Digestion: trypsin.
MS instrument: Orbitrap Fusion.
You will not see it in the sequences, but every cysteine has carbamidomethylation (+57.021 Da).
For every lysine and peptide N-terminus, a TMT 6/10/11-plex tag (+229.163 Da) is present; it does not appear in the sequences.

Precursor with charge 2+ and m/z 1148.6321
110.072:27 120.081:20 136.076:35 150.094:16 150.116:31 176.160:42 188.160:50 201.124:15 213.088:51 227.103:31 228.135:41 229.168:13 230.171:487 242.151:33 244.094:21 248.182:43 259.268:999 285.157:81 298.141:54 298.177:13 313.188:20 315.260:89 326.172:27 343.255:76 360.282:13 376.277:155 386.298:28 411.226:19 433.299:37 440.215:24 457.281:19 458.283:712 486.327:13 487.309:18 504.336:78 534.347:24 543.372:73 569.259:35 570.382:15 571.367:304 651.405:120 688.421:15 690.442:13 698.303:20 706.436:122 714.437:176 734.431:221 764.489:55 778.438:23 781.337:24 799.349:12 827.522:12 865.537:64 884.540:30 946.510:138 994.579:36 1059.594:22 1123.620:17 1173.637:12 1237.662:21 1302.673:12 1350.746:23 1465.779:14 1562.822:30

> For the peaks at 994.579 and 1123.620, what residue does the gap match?
Observed 129.041, residue mass 129.043, matched to glutamate (E).

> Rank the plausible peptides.
IDLYPDINEETLFQK (near certain)

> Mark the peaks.
F immonium at 120.081; Y immonium at 136.076; internal PD at 213.088; internal IN at 228.135; whole tag at 230.171; internal NE at 244.094; a1 at 315.260; internal PDI at 326.172; b1 at 343.255; y1 at 376.277; internal PDIN at 440.215; b2 at 458.283; y2-H2O at 486.327; y2-NH3 at 487.309; y2 at 504.336; a3 at 543.372; internal PDINE at 569.259; b3 at 571.367; y3 at 651.405; internal PDINEE at 698.303; a4 at 706.436; b4 at 734.431; y4 at 764.489; y5 at 865.537; b6 at 946.510; y6 at 994.579; b7 at 1059.594; y7 at 1123.620; b8 at 1173.637; y8 at 1237.662; b9 at 1302.673; y9 at 1350.746; y10 at 1465.779; y11 at 1562.822

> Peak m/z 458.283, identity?
m/z 458.283 represents b2, namely the first 2 residues (ID), charge 1+.

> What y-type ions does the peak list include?
y1, y2, y3, y4, y5, y6, y7, y8, y9, y10 and y11.

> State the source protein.
Uncharacterized protein YtfP (ytfP, Q795R8), residues 271 to 285.

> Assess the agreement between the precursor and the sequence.
We calculate m/z 1148.6275, so the error is +4.0 ppm.